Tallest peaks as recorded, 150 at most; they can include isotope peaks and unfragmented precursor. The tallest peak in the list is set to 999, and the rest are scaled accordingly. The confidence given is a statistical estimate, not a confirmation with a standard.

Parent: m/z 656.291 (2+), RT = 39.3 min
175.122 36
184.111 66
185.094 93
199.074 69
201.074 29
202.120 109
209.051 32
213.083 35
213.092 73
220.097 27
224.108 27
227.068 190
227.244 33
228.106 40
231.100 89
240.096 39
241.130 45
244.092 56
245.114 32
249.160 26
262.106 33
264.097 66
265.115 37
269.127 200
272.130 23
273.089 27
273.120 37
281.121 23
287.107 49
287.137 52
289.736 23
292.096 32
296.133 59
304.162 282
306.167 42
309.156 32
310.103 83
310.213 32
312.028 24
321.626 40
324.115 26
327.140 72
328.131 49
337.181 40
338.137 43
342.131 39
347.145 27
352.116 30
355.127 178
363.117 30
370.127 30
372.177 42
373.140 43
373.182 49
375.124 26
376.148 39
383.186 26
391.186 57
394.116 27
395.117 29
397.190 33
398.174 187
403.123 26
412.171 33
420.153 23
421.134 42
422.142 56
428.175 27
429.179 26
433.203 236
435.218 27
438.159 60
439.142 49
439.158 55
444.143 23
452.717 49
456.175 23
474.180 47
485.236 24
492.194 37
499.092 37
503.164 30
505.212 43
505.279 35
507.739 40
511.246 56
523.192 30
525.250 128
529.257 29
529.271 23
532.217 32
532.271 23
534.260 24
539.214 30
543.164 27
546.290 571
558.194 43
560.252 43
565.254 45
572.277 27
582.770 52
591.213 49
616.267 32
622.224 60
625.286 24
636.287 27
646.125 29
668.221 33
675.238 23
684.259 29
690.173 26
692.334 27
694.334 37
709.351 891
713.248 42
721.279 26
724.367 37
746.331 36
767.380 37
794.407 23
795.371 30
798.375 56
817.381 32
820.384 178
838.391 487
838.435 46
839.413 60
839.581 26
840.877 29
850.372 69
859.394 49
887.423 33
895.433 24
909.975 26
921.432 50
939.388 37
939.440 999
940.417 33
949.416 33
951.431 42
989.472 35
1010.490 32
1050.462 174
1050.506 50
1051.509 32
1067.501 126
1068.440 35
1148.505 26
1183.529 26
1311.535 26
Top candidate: EDQTEYLEER
P(correct): 90%
PTMs: none | Elemental formula: C54H82N14O24 | Calculated mass: 1310.5626 Da | Bonds covered: 8 of 9
Annotation: 175.122 = y1, 227.068 = b2-H2O, 244.092 = int(DQ), 287.137 = y2-NH3, 304.162 = y2, 355.127 = b3-H2O, 372.177 = int(LEE), 373.140 = b3, 433.203 = y3, 456.175 = b4-H2O, 474.180 = b4, 525.250 = y8-H2O++, 529.257 = y4-NH3, 534.260 = y8++, 546.290 = y4, 582.770 = y9-H2O++, 692.334 = y5-NH3, 709.351 = y5, 820.384 = y6-H2O, 838.391 = y6, 921.432 = y7-H2O, 939.440 = y7, 1050.462 = y8-NH3, 1067.501 = y8

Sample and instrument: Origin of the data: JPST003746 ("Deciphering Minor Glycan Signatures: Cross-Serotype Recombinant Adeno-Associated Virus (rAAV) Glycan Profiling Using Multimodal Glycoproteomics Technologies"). The study profiles minor glycan signatures in recombinant adeno-associated virus preparations across serotypes using lectin microarrays and LC-MS/MS glycoproteomics. Runs compare Urtica dioica lectin (UDA) single-step protein-level enrichment with UDA protein/glycopeptide dual enrichment around Asp-N digestion, on vectors of different serotypes including empty capsids. Sample details: organism: adeno-associated virus (recombinant vector); material: purified recombinant AAV vector preparation. Protein cleavage by Asp-N. Spectra from timsTOF fleX MALDI-2.